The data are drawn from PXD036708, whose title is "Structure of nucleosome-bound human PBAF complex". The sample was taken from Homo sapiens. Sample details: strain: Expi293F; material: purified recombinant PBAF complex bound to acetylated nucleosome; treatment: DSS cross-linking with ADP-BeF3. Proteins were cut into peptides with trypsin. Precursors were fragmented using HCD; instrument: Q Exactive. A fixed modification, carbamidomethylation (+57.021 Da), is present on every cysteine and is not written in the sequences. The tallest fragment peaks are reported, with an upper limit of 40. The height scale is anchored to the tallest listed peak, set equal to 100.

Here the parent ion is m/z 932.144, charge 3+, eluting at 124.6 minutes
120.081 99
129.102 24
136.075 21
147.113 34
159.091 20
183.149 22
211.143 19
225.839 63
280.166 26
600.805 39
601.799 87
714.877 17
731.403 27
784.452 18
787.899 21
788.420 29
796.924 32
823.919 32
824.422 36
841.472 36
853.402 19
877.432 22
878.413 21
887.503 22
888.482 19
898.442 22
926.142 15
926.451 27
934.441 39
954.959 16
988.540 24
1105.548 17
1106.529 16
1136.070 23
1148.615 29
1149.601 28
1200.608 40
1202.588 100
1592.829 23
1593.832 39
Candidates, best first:
* NKDFLLGVNFPLSFPN(+0.98)LCSCPLLK (0.75)
Fragment annotation: 147.113 (y1 +K), 877.432 (y7), 1105.548 (y9 +N(+0.98)L), 1202.588 (y10 +P), 601.799 (y10 2+), 823.919 (y14 2+), 731.403 (b6), 788.420 (b7 +G), 887.503 (b8 +V), 1148.615 (b10 +NF), 1592.829 (b14), 796.924 (b14 2+), 129.102 (y1-H2O), 714.877 (b13-NH3 2+), 926.142 (precursor-H2O 3+), 183.149 (internal-PL-CO), 211.143 (internal-PL), 120.081 (immonium F), 824.422 (y14 2+ iso1), 1593.832 (b14 iso1)